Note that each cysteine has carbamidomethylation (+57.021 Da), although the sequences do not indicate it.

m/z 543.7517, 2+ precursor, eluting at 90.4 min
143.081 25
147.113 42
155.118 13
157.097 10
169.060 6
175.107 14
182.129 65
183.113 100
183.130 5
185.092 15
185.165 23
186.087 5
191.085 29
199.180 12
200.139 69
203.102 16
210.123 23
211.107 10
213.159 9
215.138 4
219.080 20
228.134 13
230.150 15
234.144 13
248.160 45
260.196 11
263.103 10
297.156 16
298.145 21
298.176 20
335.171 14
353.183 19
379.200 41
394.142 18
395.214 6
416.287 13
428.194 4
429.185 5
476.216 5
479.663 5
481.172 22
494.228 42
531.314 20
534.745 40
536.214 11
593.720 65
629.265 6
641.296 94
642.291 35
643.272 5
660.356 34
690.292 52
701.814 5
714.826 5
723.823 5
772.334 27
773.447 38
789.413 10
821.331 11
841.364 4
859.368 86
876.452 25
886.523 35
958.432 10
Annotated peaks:
147.113: y1
248.160: y2
379.200: y3
494.228: y4
641.296: y5
772.334: y6
859.368: y7
958.432: y8
228.134: b2
230.150: y2-H2O
476.216: y4-H2O
841.364: y7-H2O
210.123: b2-H2O
211.107: b2-NH3
297.156: b3-H2O
428.194: b4-H2O
690.292: b6-H2O
821.331: b7-H2O
200.139: a2
534.745: prec-H2O²⁺
191.085: int(SM-CO)
219.080: int(SM)
263.103: int(FD)
394.142: int(MFD)
481.172: int(SMFD)
Top hit: QVSMFDMTK
Confidence: secure, 99%
Mods: none; Elemental formula: C46H75N11O15S2; Precursor mass error: +0.3 ppm; Backbone bonds with an ion: 8 of 8; Measured neutral mass: 1085.489 Da; Termini: one end was not made by the enzyme

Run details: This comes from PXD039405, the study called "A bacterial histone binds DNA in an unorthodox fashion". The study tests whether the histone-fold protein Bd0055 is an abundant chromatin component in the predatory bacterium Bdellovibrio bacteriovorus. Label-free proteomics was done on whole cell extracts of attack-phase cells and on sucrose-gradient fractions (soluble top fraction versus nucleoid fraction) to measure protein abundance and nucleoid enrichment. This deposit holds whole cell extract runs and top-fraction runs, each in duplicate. The proteins were cleaved with trypsin. Tandem mass spectra were obtained by HCD.